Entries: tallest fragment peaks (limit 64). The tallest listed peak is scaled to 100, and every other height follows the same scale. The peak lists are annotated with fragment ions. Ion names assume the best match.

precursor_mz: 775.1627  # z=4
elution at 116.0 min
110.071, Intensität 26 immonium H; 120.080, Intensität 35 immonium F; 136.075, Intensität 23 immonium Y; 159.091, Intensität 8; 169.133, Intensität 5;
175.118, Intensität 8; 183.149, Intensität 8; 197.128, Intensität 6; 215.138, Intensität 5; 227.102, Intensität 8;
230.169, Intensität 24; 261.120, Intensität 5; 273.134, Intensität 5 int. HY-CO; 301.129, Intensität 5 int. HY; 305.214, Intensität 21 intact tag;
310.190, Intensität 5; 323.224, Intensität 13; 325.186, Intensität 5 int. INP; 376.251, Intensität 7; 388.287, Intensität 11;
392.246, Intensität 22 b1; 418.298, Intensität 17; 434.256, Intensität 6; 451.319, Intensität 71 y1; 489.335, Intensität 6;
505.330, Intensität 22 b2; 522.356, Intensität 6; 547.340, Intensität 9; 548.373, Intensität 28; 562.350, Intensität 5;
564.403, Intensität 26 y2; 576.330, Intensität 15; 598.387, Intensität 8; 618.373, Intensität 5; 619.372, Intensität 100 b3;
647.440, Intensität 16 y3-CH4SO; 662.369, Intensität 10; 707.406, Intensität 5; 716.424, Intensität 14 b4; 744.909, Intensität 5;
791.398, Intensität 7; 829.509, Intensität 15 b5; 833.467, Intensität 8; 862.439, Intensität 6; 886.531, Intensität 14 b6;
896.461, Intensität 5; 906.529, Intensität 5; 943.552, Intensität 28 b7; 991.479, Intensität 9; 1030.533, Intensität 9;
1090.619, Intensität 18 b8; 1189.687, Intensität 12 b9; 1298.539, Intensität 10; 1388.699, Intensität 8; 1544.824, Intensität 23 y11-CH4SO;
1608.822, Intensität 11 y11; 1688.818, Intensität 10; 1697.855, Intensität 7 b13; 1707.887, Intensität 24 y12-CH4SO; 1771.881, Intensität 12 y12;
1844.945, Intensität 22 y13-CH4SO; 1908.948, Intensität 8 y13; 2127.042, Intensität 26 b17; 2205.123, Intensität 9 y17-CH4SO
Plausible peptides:
1) [TMTpro]-SINPLGGFVHYGEVTNDFIM[Oxidation]LK[TMTpro] + a sodium ion in place of a proton (+21.982 Da) (site open)	probable
Neutral mass: 3096.622 Da

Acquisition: Sample source (organism): Mus musculus. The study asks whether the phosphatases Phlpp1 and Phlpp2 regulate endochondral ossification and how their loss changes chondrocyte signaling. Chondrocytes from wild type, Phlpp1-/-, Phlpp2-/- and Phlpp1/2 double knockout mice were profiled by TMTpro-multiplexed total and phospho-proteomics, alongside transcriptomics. Experimental condition: material: chondrocytes; extract: total protein (unenriched); fraction: 03. For digestion, trypsin was used. Instrument for these spectra: Orbitrap Fusion Lumos.